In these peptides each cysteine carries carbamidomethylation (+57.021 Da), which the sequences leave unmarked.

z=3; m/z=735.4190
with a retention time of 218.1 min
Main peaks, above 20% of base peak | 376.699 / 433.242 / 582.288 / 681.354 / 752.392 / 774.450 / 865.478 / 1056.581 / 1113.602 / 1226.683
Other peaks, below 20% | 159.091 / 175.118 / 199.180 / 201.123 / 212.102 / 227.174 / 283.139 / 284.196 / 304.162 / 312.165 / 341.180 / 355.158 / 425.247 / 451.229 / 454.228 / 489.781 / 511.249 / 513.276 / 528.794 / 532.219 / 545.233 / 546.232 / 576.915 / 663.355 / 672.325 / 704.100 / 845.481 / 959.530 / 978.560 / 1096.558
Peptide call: (ac)-PTGGVGAVALLIGPNAPLIFER - 99%
Modified residues: acetylation on the N-terminus
Chemical formula: C102H166N26O28
Precursor error: -0.6 ppm
Bond coverage: 16 of 21
Protein match: Hydroxymethylglutaryl-CoA synthase, cytoplasmic (HMGCS1, Q01581)
Residues: 170-191
Organism: Homo sapiens
Observed mass: 2203.235 Da
Fragment matches:
- y1, 175.118
- LL-CO internal, 199.180
- PN internal, 212.102
- LL internal, 227.174
- PNA internal, 283.139
- VAL internal, 284.196
- y2, 304.162
- b4, 355.158
- y3, 451.229
- b5, 454.228
- b6, 511.249
- y9++, 528.794
- b7, 582.288
- b8, 681.354
- b9, 752.392
- y6, 774.450
- y7, 845.481
- b10, 865.478
- y8, 959.530
- b11, 978.560
- y9, 1056.581
- y10, 1113.602
- y11, 1226.683

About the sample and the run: The sample is from Homo sapiens. Proteins were proteolysed with trypsin. Note that fragmentation was by HCD.